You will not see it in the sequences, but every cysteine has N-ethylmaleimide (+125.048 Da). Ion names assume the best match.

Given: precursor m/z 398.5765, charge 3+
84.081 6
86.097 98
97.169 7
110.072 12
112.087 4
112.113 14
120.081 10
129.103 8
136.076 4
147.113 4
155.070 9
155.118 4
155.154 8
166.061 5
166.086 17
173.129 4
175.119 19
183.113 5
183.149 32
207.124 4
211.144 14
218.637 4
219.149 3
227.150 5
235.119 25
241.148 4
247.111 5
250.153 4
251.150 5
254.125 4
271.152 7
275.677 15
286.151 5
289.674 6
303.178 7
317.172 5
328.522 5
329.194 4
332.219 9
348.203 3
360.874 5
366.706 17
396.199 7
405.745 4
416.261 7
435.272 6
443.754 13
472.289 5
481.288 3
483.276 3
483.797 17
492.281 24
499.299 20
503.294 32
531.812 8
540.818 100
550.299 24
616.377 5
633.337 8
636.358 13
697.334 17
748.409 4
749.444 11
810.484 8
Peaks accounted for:
y1: 175.119
y2: 303.178
y3: 416.261
y4: 503.294
y5: 616.377
y7: 810.484
y7 2+: 405.745
y8 2+: 483.797
y9 2+: 540.818
b4: 481.288
b4 2+: 241.148
b5 2+: 289.674
y2-NH3: 286.151
y9-H2O 2+: 531.812
PL-CO internal: 183.149
PL internal: 211.144
NR internal: 271.152
Imm-L/I: 86.097
Imm-R-NH3: 112.087
Best candidate: INRPPLSLQR (prob. 99%)
PTMs: none
Molecular formula: C52H92N18O14
Monoisotopic mass: 1192.7040 Da
Explained intensity: 49%
Bonds covered: 9 of 9
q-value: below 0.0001

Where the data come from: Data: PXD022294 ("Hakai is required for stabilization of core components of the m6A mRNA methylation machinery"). Sample: Drosophila melanogaster. Sample conditions: strain: S2R+; material: cells; genotype: control knockdown (lacZ dsRNA). The protease used was trypsin. Measured on Q Exactive Plus (HCD).